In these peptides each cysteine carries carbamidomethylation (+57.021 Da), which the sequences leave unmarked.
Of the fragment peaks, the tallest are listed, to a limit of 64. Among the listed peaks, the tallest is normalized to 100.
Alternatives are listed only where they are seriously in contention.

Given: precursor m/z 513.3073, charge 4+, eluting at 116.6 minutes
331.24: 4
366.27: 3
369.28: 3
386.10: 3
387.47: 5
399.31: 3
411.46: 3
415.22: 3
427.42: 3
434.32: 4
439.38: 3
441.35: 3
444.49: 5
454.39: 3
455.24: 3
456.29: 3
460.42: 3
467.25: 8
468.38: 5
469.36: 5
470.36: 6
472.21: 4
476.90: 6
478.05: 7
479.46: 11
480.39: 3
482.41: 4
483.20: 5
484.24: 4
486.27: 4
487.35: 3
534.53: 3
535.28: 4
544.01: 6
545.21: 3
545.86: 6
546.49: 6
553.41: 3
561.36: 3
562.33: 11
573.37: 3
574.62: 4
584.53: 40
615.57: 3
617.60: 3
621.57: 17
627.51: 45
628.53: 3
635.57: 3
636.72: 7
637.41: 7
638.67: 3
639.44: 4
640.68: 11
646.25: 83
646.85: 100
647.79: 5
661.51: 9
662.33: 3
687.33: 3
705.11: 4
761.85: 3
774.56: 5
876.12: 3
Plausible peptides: {"LGEDLNK(+8.01)WQALLVQIR(+10.01)K(+8.01)": "99%"}
Modified residues: a heavy SILAC label on K7, a heavy SILAC label on R16 and a heavy SILAC label on K17
Chemical formula: C74[13C]18H154N18[15N]8O25
Calculated monoisotopic mass: 2049.1945 Da
Error: +2.7 ppm
Matched intensity: 46%
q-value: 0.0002
From protein: Cytoplasmic dynein 1 heavy chain 1 (DYNC1H1, Q14204)
Protein positions: 1072-1088
Organism: Homo sapiens
Observed mass: 2049.200 Da
Assignments:
415.22,b4
434.32,y3
562.33,y4
584.53,y14^3+
621.57,y15-H2O^3+
627.51,y15^3+
640.68,y16-H2O^3+
646.85,y16^3+
661.51,y5
662.33,y5 13C
774.56,y6

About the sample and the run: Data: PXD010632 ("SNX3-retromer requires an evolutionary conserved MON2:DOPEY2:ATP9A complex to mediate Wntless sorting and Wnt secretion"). Organism of origin: Homo sapiens. The sample: strain: RPE-1; material: cell lysate; extract: GFP nanotrap immunoprecipitation; silac channels: GFP (light), GFP-SNX3 (medium), GFP-SNX12 (heavy). Digested with trypsin. MS/MS on LTQ Orbitrap Velos, fragmentation by CID. The fragment scans are low resolution (about ±0.5 m/z).